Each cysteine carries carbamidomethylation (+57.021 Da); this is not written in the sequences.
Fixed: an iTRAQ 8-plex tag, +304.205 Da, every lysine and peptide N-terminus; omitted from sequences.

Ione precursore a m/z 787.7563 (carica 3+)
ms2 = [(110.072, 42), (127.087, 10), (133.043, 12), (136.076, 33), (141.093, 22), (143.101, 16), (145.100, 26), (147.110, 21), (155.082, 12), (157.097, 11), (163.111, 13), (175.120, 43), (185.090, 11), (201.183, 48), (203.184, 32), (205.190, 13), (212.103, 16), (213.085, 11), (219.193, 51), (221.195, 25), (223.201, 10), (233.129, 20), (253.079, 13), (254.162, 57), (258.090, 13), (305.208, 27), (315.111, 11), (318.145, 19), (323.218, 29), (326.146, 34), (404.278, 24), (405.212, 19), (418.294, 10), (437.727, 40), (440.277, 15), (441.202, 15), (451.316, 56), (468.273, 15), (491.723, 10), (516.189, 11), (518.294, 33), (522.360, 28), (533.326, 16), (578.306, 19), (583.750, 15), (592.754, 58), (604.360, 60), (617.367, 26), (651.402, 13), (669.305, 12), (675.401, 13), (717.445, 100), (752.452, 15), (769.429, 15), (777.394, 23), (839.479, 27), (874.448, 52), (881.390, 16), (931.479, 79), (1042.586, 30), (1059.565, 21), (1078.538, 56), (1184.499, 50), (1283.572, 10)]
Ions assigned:
mz,ion
136.08,immonium Y
318.15,internal-PYG
326.15,internal-PNN
404.28,b1
451.32,y1
522.36,y2
533.33,b2
604.36,b3
651.40,y3
717.45,b4
752.45,y4
839.48,y5
1042.59,b7
1059.57,y7
Suggested sequence: VEAIPNNPYGYSTEAK
Estimated confidence: very strong
Alternative assignments: none
Calculated monoisotopic mass: 2360.2473 Da; Backbone bonds with an ion: 11 of 15; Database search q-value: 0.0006; Precursor neutral mass: 2360.247 Da

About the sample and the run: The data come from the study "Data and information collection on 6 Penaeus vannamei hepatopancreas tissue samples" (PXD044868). The sample material stems from Penaeus vannamei. Recorded for this sample: material: hepatopancreas; treatment: white spot syndrome virus infection; time: 12 h post infection. The peptides result from digestion with trypsin. Run on Q Exactive HF.